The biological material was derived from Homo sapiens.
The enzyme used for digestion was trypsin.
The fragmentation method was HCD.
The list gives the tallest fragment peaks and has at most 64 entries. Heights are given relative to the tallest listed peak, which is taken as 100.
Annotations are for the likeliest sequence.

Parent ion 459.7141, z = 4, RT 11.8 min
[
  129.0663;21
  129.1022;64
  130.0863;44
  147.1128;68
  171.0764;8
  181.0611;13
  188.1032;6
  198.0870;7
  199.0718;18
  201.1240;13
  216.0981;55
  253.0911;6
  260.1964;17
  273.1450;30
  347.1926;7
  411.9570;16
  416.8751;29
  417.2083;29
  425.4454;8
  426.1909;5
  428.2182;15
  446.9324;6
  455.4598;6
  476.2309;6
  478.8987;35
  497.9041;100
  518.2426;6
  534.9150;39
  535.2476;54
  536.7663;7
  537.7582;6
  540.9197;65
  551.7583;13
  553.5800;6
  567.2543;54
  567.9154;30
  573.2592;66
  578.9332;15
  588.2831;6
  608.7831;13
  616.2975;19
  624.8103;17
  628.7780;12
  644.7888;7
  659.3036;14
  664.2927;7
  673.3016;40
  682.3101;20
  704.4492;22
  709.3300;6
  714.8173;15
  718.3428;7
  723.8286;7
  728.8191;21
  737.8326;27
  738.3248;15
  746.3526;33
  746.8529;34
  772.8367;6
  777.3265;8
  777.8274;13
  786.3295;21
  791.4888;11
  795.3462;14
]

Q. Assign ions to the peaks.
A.
147.11  y1
347.19  y3
476.23  y4
624.81  y12^2
416.88  y12^3
478.90  y14^3
746.35  y15^2
497.90  y15^3
540.92  y16^3
578.93  y17^3
216.10  b2
129.10  y1-H2O
130.09  y1-NH3
616.30  y12-NH3^2
709.33  y14-NH3^2
737.83  y15-NH3^2
198.09  b2-H2O
199.07  b2-NH3
188.10  a2
455.46  prec-NH3^4
129.07  internal AG
417.21  y12^3 M+1
746.85  y15^2 M+1

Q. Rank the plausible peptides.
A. TNEGGEGRAGGSRMEAEK - firm

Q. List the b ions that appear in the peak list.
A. b2.

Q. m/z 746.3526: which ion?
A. m/z 746.3526 is labelled y15^2, which refers to the last 15 residues (GGEGRAGGSRMEAEK), charge 2+.